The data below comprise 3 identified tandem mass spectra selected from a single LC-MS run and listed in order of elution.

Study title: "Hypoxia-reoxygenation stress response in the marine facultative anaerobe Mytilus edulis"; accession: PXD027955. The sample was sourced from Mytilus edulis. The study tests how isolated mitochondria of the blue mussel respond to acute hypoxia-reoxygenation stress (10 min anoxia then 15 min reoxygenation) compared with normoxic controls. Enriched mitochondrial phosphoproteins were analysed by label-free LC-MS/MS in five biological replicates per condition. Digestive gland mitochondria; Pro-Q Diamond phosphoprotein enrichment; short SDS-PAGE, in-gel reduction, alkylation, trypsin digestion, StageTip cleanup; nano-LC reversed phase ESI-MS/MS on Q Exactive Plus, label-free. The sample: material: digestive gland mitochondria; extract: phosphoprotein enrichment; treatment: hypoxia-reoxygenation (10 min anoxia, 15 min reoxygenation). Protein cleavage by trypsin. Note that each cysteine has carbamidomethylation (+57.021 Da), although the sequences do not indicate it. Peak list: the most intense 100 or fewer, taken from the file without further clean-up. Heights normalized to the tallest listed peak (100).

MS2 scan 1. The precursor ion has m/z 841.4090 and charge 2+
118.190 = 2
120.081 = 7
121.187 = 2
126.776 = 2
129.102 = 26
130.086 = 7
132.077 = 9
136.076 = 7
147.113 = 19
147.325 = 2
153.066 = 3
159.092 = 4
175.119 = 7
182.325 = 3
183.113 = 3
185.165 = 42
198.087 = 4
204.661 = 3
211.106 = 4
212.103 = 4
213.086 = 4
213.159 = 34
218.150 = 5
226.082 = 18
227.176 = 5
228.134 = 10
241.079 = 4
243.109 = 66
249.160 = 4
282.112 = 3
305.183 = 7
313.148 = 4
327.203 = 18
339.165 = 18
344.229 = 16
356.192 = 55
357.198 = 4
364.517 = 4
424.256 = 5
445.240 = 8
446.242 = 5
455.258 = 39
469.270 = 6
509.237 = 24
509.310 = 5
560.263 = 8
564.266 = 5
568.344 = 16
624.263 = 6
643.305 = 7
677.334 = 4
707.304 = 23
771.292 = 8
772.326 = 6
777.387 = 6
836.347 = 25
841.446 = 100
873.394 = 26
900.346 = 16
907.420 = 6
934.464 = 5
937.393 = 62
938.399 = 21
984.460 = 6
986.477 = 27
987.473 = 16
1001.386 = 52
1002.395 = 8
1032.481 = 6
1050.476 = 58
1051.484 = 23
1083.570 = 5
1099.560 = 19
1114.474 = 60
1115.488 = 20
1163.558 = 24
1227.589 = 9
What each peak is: 129.102 = y1-H2O | 130.086 = y1-NH3 | 147.113 = y1 | 185.165 = a2 | 213.159 = b2 | 218.150 = y2 | 305.183 = y3 | 327.203 = b3 | 356.192 = int. INQ | 357.198 = int. INQ iso1 | 445.240 = y5-CH4SO | 446.242 = y5-CH4SO iso1 | 455.258 = b4 | 509.237 = y5 | 560.263 = y6-CH4SO | 568.344 = b5 | 624.263 = y6 | 707.304 = y7-CH4SO | 771.292 = y7 | 836.347 = y8-CH4SO | 900.346 = y8 | 937.393 = y9-CH4SO | 938.399 = y9-CH4SO iso1 | 1001.386 = y9 | 1002.395 = y9 iso1 | 1050.476 = y10-CH4SO | 1051.484 = y10-CH4SO iso1 | 1114.474 = y10 | 1163.558 = y11-CH4SO
Peptide: VINQLLTEM[+15.9949]DGM[+15.9949]SAK
How sure: 0.99
Monoisotopic mass: 1680.8063 Da | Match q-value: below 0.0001 | Taxon: Mytilus edulis

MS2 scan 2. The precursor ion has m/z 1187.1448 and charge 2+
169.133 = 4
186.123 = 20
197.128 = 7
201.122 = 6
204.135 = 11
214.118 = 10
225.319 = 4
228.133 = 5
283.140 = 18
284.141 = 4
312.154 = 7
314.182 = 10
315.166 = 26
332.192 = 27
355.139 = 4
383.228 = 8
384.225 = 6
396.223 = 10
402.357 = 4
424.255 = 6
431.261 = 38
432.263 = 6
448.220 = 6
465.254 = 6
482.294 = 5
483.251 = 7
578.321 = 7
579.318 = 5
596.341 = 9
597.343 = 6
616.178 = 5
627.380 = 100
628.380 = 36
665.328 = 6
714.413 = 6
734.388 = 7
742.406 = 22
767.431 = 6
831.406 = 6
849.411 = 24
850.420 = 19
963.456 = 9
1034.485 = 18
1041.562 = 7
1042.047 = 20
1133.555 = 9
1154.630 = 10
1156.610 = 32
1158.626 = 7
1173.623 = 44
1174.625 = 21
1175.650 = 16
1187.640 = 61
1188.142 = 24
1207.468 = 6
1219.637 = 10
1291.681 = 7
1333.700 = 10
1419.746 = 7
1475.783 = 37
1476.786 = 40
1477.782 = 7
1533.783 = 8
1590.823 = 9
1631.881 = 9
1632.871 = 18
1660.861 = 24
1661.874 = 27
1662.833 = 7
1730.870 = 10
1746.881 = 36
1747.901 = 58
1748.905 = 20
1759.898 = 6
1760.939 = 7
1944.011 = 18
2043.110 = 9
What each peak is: 169.133 = int. PV-CO | 186.123 = a2 | 197.128 = int. PV | 201.122 = int. SL | 204.135 = y2 | 214.118 = b2 | 228.133 = int. VQ | 283.140 = b3-H2O | 284.141 = b3-H2O iso1 | 312.154 = int. VDP | 314.182 = y3-H2O | 315.166 = y3-NH3 | 332.192 = y3 | 384.225 = int. VVQG | 396.223 = b4-H2O | 424.255 = int. PVVQ | 431.261 = y4 | 432.263 = y4 iso1 | 483.251 = b5-H2O | 596.341 = b6-H2O | 597.343 = b6-H2O iso1 | 627.380 = y6 | 628.380 = y6 iso1 | 742.406 = y7 | 767.431 = b8-NH3 | 1041.562 = y10 | 1154.630 = y11 | 1219.637 = b12 | 1291.681 = y12 | 1475.783 = y14 | 1476.786 = y14 iso1 | 1477.782 = y14 iso2 | 1631.881 = b16 | 1660.861 = y16 | 1661.874 = y16 iso1 | 1746.881 = b17
Peptide: NVSLSLVANPSHLEAVDPVVQGK
How sure: 0.99
Monoisotopic mass: 2372.2700 Da | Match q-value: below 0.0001 | Taxon: Mytilus edulis

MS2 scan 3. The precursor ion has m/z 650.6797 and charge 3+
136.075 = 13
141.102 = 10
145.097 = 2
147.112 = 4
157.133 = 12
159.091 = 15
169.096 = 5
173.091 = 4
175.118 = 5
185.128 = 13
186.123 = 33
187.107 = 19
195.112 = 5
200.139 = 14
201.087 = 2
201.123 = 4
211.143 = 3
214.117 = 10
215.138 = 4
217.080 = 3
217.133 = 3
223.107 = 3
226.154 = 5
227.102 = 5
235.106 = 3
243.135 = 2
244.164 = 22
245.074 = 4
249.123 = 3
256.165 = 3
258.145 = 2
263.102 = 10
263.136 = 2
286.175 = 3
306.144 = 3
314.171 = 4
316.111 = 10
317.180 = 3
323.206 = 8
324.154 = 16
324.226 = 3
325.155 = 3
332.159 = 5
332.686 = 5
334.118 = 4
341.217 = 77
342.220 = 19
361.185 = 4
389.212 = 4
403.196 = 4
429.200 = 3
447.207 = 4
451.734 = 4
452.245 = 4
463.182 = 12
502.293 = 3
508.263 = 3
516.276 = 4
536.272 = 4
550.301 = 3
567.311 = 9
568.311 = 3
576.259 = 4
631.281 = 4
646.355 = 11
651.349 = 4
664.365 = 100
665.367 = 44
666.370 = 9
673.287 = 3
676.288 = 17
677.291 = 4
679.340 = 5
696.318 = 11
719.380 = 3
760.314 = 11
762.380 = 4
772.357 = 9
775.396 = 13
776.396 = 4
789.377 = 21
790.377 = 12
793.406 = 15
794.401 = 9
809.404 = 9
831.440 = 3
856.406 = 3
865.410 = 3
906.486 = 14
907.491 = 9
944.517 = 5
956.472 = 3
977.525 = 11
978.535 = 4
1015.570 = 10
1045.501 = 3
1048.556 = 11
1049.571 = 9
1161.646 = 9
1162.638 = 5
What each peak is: 147.112 = y1 | 157.133 = int. AI-CO | 173.091 = int. EA-CO | 185.128 = int. AI | 186.123 = a2 | 195.112 = int. PP | 201.087 = int. EA | 214.117 = b2 | 215.138 = int. LE-CO | 217.080 = int. DE-CO | 226.154 = y2-H2O | 227.102 = int. EP | 235.106 = int. FD-CO | 243.135 = int. LE | 244.164 = y2 | 245.074 = int. DE | 256.165 = int. LAA | 263.102 = int. FD | 306.144 = int. EPP-H2O | 314.171 = int. EAI | 316.111 = int. DEA | 323.206 = y3-H2O | 324.154 = int. EPP | 325.155 = int. EPP iso1 | 332.686 = y6^2 | 341.217 = y3 | 342.220 = y3 iso1 | 361.185 = b3 | 452.245 = y4-H2O | 463.182 = int. FDEA | 516.276 = y10-NH3^2 | 567.311 = y5 | 568.311 = y5 iso1 | 646.355 = y6-H2O | 664.365 = y6 | 665.367 = y6 iso1 | 666.370 = y6 iso2 | 676.288 = b6 | 677.291 = b6 iso1 | 775.396 = y7-H2O | 776.396 = y7-H2O iso1 | 789.377 = b7 | 790.377 = b7 iso1 | 793.406 = y7 | 906.486 = y8 | 907.491 = y8 iso1 | 956.472 = b9-NH3 | 977.525 = y9 | 978.535 = y9 iso1 | 1048.556 = y10 | 1161.646 = y11
Peptide: NVFDEAILAALEPPEPPK
How sure: 0.99
Monoisotopic mass: 1949.0146 Da | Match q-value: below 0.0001 | Taxon: Mytilus edulis